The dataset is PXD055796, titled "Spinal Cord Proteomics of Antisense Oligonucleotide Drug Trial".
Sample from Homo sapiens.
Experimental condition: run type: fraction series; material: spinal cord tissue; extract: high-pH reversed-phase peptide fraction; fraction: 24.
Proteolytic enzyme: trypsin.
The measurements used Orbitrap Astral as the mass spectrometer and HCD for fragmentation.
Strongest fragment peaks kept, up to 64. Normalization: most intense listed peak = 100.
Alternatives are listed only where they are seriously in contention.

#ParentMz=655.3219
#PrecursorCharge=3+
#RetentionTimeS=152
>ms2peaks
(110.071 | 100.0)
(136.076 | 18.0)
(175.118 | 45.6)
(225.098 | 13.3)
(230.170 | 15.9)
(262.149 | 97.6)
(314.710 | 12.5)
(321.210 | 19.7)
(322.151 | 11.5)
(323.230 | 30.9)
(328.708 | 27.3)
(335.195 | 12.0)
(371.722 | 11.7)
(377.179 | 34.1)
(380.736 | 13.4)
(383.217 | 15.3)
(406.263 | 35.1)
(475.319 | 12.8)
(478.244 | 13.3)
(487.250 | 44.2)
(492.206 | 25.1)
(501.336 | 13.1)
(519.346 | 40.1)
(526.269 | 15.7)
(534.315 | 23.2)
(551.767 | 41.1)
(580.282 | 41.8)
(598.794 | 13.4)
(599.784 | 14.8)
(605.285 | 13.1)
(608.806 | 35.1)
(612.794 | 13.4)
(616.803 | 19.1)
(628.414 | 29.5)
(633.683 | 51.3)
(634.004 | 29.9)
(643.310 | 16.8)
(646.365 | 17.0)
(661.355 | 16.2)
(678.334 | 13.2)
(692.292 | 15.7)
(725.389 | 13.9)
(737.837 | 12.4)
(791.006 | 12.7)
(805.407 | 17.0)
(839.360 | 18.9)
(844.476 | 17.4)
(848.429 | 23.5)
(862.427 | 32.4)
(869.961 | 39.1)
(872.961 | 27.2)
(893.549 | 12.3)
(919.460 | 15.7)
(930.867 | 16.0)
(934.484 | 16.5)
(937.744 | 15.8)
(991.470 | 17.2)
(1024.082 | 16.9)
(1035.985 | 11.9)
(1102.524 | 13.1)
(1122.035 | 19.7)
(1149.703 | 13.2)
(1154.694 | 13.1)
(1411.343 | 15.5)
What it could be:
  (tmtpro)-TLHSDDEGTVLDDSR [99%]
PTMs: a TMTpro tag on the N-terminus
Chemical formula: C74[13C]7H131N21[15N]2O33
Explained intensity: 46%
Bonds covered: 11 of 14
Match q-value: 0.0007
Protein: AH receptor-interacting protein (AIP, O00170)
Residues: 40-54
Fragment matches:
175.12,y1
262.15,y2
377.18,y3
492.21,y4
605.29,y5
805.41,y7
862.43,y8
991.47,y9
406.26,b1
519.35,b2
328.71,b3^2
487.25,b6^2
1102.52,b7
551.77,b7^2
580.28,b8^2
501.34,b2-H2O
478.24,b6-H2O^2
628.41,a3
225.10,int. HS
110.07,immonium H